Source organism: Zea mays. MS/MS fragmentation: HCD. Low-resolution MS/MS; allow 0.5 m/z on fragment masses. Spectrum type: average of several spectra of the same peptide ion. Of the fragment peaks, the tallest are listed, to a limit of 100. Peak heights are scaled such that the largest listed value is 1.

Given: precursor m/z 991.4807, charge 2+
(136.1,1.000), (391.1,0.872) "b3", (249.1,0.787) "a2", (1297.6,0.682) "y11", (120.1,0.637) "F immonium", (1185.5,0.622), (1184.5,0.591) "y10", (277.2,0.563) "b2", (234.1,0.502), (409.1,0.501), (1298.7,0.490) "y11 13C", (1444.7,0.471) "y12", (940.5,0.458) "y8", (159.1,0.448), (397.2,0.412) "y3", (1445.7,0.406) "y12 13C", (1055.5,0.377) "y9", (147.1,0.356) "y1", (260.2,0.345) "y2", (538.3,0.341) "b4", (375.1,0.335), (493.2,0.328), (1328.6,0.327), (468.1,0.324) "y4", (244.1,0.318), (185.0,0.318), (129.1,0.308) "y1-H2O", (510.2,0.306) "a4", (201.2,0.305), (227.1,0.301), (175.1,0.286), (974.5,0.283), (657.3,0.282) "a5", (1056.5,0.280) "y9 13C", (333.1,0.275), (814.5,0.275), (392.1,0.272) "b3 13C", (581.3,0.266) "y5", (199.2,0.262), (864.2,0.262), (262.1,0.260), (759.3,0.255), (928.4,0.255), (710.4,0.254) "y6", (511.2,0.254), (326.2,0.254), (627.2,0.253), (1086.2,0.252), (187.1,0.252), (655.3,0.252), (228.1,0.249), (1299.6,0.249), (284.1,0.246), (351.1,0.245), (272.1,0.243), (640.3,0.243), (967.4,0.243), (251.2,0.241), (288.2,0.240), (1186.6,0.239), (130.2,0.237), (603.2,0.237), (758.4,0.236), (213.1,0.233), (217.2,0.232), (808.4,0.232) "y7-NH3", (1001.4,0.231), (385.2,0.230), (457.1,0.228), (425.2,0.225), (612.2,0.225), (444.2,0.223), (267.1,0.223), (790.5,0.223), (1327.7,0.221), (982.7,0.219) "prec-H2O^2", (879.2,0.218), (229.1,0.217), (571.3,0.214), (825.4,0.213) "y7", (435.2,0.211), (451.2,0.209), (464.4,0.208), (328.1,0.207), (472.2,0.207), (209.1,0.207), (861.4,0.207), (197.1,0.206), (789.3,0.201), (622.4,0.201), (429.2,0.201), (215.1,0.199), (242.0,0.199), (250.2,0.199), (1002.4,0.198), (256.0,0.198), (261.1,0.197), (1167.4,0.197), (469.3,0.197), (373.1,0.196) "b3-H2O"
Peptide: YLNFFLEDDDELAHIK
Certainty: 0.99
Intensity explained: 36%; Order taken from the database: Y1-L2